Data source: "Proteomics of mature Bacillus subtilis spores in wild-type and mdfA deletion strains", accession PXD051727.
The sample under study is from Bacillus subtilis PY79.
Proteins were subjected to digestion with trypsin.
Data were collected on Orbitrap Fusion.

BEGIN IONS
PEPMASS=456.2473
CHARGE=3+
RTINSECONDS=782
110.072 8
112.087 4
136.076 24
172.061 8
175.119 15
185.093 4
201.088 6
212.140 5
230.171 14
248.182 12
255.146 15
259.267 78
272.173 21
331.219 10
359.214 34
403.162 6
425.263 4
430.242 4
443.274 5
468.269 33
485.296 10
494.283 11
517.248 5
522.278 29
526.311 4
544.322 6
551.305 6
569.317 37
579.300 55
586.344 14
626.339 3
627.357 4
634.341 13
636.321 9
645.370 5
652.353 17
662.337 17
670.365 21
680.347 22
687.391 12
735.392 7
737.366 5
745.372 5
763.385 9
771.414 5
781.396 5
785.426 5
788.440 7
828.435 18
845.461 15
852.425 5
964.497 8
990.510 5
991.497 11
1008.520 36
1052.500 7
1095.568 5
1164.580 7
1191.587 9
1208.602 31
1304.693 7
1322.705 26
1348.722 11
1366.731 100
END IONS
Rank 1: [TMT6plex]-EYGTTTGRPR
Estimated probability: 0.99
Lower-ranked matches: none found
Modified residues: a TMT 6/10/11-plex tag on the N-terminus
Molecular formula: C55[13C]4H96N17[15N]O19
Monoisotopic mass: 1365.7204 Da
Backbone bonds with an ion: 8 of 9
Protein: Adenylosuccinate synthetase (purA, A0A0C3JWT6)
Organism: Bacillus subtilis
Residues whose order the peaks leave open: G7-R8
Peak assignments: p = 1366.731; b3 = 579.300; y5-17 = 569.317; y9 = 1008.520; b1 = 359.214; y4-17 = 468.269; b2 = 522.278; Y immonium = 136.076; b4 = 680.347; y2 = 272.173; y6-17 = 670.365; y8-17 = 828.435; a4 = 652.353; b4-18 = 662.337; y1 = 175.119; y8 = 845.461; y2-17 = 255.146; y5 = 586.344; whole tag = 230.171; y6 = 687.391; y9-17 = 991.497; a2 = 494.283; a1 = 331.219; y4 = 485.296; b5-18 = 763.385; y7 = 788.440; a3 = 551.305; y7-17 = 771.414; y9-18 = 990.510; b5 = 781.396; b8 = 1095.568; R-17 immonium = 112.087